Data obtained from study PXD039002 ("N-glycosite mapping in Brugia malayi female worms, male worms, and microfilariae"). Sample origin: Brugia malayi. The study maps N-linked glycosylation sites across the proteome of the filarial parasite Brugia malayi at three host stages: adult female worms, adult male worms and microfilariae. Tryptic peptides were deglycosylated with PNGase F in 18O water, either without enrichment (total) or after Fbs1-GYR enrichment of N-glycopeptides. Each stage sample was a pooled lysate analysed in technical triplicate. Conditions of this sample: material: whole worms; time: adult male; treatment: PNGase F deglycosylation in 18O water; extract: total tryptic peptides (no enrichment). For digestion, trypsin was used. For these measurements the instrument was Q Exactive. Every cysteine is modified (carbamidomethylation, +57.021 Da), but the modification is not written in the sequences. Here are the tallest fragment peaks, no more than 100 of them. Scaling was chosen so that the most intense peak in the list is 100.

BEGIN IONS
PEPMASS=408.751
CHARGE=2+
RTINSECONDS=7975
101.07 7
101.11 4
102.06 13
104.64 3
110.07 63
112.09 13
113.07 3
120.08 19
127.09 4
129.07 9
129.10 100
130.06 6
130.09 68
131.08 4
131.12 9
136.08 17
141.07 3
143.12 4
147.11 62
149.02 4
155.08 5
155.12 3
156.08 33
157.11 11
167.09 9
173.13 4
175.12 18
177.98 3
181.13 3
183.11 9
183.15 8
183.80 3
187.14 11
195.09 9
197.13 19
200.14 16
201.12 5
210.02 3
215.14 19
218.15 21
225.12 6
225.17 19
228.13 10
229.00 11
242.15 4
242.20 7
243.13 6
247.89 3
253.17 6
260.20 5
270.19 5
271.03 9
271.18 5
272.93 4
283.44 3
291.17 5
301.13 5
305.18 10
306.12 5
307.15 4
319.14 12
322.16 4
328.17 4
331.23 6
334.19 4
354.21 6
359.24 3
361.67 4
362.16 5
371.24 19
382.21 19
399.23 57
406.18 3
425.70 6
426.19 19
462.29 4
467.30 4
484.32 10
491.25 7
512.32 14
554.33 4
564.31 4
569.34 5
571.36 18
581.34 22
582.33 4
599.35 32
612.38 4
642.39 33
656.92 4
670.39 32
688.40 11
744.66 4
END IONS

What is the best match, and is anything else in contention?
RIEISAK (firm)

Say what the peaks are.
m/z 101.11: K immonium
m/z 102.06: E immonium
m/z 112.09: R-NH3 immonium
m/z 129.10: y1-H2O
m/z 130.09: y1-NH3
m/z 147.11: y1
m/z 200.14: y2-H2O
m/z 201.12: y2-NH3
m/z 218.15: y2
m/z 242.20: a2
m/z 253.17: b2-NH3
m/z 270.19: b2
m/z 291.17: b5-H2O^2
m/z 305.18: y3
m/z 371.24: a3
m/z 382.21: b3-NH3
m/z 399.23: b3
m/z 484.32: a4
m/z 512.32: b4
m/z 571.36: a5
m/z 581.34: b5-H2O
m/z 582.33: b5-NH3
m/z 599.35: b5
m/z 642.39: a6
m/z 670.39: b6